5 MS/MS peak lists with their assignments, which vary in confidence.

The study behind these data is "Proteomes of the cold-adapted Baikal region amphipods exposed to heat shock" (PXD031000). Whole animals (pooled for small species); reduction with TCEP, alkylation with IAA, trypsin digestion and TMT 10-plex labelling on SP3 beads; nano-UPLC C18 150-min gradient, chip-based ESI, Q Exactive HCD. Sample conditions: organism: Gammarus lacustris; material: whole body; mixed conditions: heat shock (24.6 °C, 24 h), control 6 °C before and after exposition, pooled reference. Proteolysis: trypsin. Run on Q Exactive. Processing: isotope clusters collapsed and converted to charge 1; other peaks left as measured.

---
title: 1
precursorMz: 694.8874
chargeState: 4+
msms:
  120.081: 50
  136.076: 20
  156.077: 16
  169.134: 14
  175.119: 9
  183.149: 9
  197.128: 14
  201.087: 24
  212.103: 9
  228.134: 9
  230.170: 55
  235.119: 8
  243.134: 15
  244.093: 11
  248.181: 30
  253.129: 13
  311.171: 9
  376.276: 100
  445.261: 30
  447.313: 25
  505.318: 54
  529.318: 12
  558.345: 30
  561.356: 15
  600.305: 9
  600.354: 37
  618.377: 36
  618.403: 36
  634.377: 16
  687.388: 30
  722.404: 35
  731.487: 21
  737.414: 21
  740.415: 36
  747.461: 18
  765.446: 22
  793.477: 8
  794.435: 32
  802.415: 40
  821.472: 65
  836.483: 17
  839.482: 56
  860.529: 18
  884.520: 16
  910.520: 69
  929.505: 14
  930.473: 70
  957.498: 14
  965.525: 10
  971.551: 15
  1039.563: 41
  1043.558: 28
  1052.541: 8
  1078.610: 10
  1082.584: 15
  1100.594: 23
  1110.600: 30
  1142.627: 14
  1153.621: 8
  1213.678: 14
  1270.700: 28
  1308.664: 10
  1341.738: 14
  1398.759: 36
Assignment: [+229.1629]-QSLEDQIVQTNPILEAFGNAK[+229.1629] with an M+3 precursor
Confidence: 0.98
Residues the ladder does not order: Q1-S2, Q9-I13
Fragment matches:
  120.08 Imm-F
  230.17 intact tag
  376.28 y1
  445.26 b2
  447.31 y2
  558.35 b3
  561.36 y3
  618.38 y4
  687.39 b4
  765.45 y5
  802.42 b5
  836.48 y6
  930.47 b6
  965.53 y7
  1043.56 b7
  1078.61 y8
  1142.63 b8

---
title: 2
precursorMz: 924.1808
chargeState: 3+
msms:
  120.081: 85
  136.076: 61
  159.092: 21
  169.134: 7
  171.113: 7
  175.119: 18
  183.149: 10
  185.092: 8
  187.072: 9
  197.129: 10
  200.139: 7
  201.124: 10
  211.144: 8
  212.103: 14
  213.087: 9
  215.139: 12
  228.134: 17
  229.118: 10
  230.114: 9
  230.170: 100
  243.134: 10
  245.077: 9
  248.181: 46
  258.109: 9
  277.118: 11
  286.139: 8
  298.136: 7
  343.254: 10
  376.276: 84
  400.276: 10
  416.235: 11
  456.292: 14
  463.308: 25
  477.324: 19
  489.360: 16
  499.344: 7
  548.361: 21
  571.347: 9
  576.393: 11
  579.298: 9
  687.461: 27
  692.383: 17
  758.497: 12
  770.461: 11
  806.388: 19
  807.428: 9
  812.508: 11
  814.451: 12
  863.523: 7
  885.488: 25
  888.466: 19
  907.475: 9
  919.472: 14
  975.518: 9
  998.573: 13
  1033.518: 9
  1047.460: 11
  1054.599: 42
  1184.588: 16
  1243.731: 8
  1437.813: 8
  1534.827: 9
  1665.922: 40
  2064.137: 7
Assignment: [+229.1629]-AVVGEEALTSDDLLYLEFLSK[+229.1629]
Confidence: 0.90
Residues the ladder does not order: A1-V2, G4-E6, T9-F18
Fragment matches:
  120.08 Imm-F
  136.08 Imm-Y
  230.17 intact tag
  286.14 internal VGE
  376.28 y1
  400.28 b2
  463.31 y2
  499.34 b3
  576.39 y3
  814.45 b6
  885.49 b7
  998.57 b8

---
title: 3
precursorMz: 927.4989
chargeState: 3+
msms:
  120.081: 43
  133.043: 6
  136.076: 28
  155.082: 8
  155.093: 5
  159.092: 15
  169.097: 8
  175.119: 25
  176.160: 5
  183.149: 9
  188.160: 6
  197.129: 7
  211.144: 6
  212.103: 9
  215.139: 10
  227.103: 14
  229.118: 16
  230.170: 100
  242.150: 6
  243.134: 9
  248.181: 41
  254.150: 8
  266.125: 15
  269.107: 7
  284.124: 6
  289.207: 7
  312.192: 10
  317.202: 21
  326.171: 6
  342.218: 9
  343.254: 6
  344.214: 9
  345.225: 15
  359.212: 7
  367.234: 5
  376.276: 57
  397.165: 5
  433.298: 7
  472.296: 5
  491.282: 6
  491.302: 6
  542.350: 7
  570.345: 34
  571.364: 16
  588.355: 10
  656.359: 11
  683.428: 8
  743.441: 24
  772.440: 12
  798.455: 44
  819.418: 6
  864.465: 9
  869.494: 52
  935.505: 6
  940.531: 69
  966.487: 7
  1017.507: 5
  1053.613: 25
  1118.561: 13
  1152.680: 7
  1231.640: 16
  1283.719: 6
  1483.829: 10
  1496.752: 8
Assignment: [+229.1629]-AP[+15.9949]GVIDAALVMHQLTC[+57.0215]NGVLEGIR with an M+1 precursor
Confidence: 0.60
Next best: none of these (0.40)
Fragment matches:
  133.04 Imm-C(cam)
  175.12 y1
  230.17 intact tag
  345.23 y3
  397.17 internal MHQ
  542.35 a4
  570.35 b4
  683.43 b5
  743.44 y7
  798.46 b6
  869.49 b7
  940.53 b8
  1017.51 y9
  1053.61 b9
  1118.56 y10
  1152.68 b10
  1231.64 y11
  1283.72 b11
  1496.75 y13

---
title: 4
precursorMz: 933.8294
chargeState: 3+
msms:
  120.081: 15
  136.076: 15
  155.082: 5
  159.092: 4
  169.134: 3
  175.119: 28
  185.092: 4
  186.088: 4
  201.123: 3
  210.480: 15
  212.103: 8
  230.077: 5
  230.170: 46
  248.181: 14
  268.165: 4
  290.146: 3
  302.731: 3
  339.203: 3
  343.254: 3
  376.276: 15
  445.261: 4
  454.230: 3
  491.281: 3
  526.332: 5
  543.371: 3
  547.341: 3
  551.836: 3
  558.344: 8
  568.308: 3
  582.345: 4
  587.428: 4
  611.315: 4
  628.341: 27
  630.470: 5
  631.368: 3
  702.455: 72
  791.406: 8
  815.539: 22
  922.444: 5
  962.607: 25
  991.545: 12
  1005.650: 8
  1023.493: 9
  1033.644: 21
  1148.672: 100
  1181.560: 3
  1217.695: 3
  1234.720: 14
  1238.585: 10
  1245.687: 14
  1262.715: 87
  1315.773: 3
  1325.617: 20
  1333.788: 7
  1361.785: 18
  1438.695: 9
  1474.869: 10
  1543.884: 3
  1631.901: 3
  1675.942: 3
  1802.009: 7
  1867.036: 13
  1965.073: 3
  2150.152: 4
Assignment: [+229.1629]-K[+229.1629]DLFAN[+0.9840]NVLSGGTTMYPGIADR
Confidence: 0.85
Next best: [+229.1629]-K[+229.1629]DLFANN[+0.9840]VLSGGTTMYPGIADR (0.15)
Residues the ladder does not order: P17-A20
Fragment matches, assuming the first:
  120.08 Imm-F
  136.08 Imm-Y
  155.08 internal PG
  175.12 y1
  201.12 internal LS
  230.08 internal N[+0.9840]N
  230.17 intact tag
  268.17 internal PGI
  290.15 y2
  339.20 internal PGIA
  454.23 internal PGIAD
  587.43 b1
  611.32 y6-NH3
  628.34 y6
  702.46 b2
  791.41 y7
  815.54 b3
  922.44 y8
  962.61 b4
  1005.65 a5
  1023.49 y9
  1033.64 b5
  1148.67 b6
  1181.56 y11
  1234.72 a7
  1238.59 y12
  1245.69 b7-NH3
  1262.72 b7
  1325.62 y13
  1333.79 a8
  1361.79 b8
  1438.70 y14
  1474.87 b9
  1543.88 b10-H2O
  1675.94 b12

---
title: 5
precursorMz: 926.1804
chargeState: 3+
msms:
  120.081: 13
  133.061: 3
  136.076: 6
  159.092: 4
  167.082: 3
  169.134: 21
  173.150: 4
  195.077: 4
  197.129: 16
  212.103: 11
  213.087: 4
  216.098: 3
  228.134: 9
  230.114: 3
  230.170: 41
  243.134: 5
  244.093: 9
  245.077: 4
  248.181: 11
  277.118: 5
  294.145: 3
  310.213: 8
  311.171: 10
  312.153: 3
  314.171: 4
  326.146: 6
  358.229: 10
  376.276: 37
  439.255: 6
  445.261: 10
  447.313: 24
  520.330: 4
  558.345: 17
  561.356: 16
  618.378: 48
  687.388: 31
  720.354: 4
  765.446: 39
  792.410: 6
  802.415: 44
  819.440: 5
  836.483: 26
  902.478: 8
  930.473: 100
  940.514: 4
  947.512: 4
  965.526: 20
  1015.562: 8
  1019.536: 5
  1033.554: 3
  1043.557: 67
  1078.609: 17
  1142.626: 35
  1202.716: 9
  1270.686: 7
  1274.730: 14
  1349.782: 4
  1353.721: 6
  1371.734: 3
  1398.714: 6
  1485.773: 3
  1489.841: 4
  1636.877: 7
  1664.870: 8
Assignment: [+229.1629]-QSLEDQIVQTNPILEAFGNAK[+229.1629] with an M+3 precursor
Confidence: 0.98
Residues the ladder does not order: P12-I13
Fragment matches:
  120.08 Imm-F
  212.10 internal NP
  216.10 internal TN
  228.13 internal VQ
  230.11 internal QT
  230.17 intact tag
  243.13 internal LE
  244.09 internal DQ
  245.08 internal ED
  314.17 internal LEA
  358.23 b1
  376.28 y1
  445.26 b2
  447.31 y2
  558.35 b3
  561.36 y3
  618.38 y4
  687.39 b4
  765.45 y5
  802.42 b5
  836.48 y6
  902.48 a6
  930.47 b6
  947.51 y7-H2O
  965.53 y7
  1015.56 a7
  1043.56 b7
  1078.61 y8
  1142.63 b8
  1270.69 b9
  1353.72 b10-H2O
  1371.73 b10
  1485.77 b11